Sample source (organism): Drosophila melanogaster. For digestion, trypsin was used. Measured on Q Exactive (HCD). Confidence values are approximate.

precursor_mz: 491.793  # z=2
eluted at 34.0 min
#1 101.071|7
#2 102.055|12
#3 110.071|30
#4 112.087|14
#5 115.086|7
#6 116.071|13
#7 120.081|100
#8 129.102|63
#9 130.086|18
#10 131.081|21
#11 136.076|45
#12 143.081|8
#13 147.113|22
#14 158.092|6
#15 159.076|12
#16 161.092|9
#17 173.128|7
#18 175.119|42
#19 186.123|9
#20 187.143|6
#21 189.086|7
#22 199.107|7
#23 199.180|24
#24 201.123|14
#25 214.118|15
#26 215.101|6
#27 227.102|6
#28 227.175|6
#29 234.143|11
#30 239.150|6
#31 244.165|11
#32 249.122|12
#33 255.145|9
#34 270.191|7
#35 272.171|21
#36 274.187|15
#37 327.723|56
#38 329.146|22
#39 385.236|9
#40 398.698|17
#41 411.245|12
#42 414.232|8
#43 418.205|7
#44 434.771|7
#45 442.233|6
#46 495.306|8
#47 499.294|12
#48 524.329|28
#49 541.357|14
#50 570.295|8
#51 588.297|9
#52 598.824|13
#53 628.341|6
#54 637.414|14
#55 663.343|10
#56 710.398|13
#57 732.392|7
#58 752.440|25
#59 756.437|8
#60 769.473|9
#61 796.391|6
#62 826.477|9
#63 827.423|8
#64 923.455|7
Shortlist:
- GGVDIIRPR (0.99)
Elemental formula: C42H75N15O12
Monoisotopic mass: 981.5720 Da
Intensity explained: 33%
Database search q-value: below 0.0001
Protein: Tyrosine-protein kinase Src64B (Src64B, P00528)
Residues whose order the peaks leave open: I6-R7
Assignments: 112.09 [R-17 immonium]; 158.09 [y1-17]; 175.12 [y1]; 186.12 [a3]; 214.12 [b3]; 255.15 [y2-17]; 272.17 [y2]; 327.72 [y5^2]; 329.15 [b4]; 385.24 [y6^2]; 411.25 [y3-17]; 414.23 [a5]; 434.77 [y7^2]; 442.23 [b5]; 524.33 [y4-17]; 541.36 [y4]; 637.41 [y5-17]; 752.44 [y6-17]; 769.47 [y6]